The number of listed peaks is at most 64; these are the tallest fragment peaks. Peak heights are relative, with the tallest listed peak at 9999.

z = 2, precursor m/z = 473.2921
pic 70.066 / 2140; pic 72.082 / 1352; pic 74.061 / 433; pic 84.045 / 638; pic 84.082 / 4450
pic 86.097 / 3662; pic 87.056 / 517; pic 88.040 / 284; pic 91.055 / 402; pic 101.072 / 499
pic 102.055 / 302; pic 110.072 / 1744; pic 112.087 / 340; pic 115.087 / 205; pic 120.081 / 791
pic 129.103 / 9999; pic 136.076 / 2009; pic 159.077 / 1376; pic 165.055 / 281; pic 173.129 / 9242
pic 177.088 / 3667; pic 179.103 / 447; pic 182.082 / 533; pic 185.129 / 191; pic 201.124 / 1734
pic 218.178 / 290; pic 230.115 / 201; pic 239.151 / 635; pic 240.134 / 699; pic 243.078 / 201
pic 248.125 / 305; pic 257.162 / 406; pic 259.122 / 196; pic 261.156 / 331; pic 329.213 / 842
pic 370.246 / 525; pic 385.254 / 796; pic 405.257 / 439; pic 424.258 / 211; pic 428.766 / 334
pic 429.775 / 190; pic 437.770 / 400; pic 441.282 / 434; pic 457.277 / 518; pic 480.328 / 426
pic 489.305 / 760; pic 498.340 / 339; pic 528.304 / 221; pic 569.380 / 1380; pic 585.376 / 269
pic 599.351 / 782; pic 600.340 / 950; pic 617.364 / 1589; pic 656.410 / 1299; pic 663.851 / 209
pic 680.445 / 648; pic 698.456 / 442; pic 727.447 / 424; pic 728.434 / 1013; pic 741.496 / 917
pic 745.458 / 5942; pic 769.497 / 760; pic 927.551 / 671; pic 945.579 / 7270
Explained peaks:
* 177.09 = y2
* 248.13 = y3
* 489.31 = y5
* 617.36 = y6
* 745.46 = y7
* 429.78 = y8++
* 201.12 = b2
* 457.28 = b4
* 585.38 = b5
* 698.46 = b6
* 769.50 = b7
* 385.25 = b7++
* 428.77 = b8++
* 159.08 = y2-H2O
* 230.12 = y3-H2O
* 599.35 = y6-H2O
* 600.34 = y6-NH3
* 727.45 = y7-H2O
* 728.43 = y7-NH3
* 680.45 = b6-H2O
* 173.13 = a2
* 741.50 = a7
* 945.58 = prec
* 185.13 = internal-LA
* 257.16 = internal-KQ
* 370.25 = internal-LKQ
* 441.28 = internal-QKLA
* 498.34 = internal-LKQK
* 84.05 = immonium Q-NH3
* 84.08 = immonium K-NH3
* 86.10 = immonium L/I
* 101.07 = immonium Q
Best hit: SLKQKLASA (prob. 99%)
Mods: none
Calculated monoisotopic mass: 944.5655 Da
Source protein: Adenylyltransferase and sulfurtransferase MOCS3 (MOCS3, O95396)
Residues whose order the peaks leave open: none

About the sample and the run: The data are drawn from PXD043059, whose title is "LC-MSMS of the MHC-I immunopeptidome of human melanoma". The sample comes from Homo sapiens. No protease was used to prepare these peptides. The instrument in this experiment was orbitrap.